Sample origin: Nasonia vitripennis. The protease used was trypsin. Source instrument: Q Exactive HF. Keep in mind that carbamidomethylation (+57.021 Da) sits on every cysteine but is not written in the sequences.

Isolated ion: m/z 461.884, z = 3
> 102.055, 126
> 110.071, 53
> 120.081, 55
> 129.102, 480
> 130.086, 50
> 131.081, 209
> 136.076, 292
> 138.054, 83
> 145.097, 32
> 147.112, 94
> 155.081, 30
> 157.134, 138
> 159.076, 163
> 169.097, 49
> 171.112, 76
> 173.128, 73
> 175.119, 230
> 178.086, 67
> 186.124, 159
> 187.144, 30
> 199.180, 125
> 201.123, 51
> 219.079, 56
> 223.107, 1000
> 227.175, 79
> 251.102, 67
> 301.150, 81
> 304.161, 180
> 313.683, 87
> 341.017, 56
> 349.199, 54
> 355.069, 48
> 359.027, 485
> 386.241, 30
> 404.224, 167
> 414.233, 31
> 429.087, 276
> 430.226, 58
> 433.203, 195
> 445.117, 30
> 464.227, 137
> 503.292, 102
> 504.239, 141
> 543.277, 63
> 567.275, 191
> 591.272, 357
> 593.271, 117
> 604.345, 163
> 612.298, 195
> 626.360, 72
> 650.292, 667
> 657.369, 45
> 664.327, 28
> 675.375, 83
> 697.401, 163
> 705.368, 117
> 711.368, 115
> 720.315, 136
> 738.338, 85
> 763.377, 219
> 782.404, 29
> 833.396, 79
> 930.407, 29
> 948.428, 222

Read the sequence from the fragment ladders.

Precursor: m/z 461.884; charge: 3+; neutral mass: 1382.630 Da.

y series read C-terminus first; origin at water plus a proton (19.018):
y1 175.119: +156.101 = R
y2 304.161: +129.042 = E
y3 433.203: +129.042 = E
y4 504.239: +71.036 = A
y5 591.272: +87.033 = S
y6 720.315: +129.043 = E
y7 833.396: +113.081 = L/I
y8 948.428: +115.032 = D
The last y ion falls 435.21 short of MH+, which corresponds to a gap, left open

Start at 1.007 (a proton) and follow the b series from the N-terminus:
b2 251.102: +250.095 = a gap (could be S + Y, in either order)
b ion 664.327: +413.225 = a gap, left open

Across the two ladders, b 251.102 to the complement of y 948.428: 185.11 = a gap (could be G + K, in either order)

Putting the steps together: [250.095][185.11]DLESAEER. This is not a full sequence. Each L may be isoleucine.

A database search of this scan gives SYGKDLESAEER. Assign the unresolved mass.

SY accounts for the 250.095 gap (calc. 250.095).
GK accounts for the 185.11 gap (calc. 185.116).
The peptide's calculated mass is 1382.631 Da.

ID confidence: 99%
Labelled peaks: 175.119 (y1), 304.161 (y2), 433.203 (y3), 504.239 (y4), 591.272 (y5), 720.315 (y6), 833.396 (y7), 948.428 (y8), 567.275 (y10 2+), 251.102 (b2), 664.327 (b6), 930.407 (y8-H2O), 223.107 (a2), 301.150 (internal GKD), 414.233 (internal GKDL), 102.055 (imm E), 136.076 (imm Y)
Likely co-fragmented peptide: KPVGDDVATVTQR, charge 3, m/z 462.58; its peaks: 404.224 (y3), 503.292 (y4), 612.298 (b6), 675.375 (y6), 711.368 (b7), 782.404 (b8)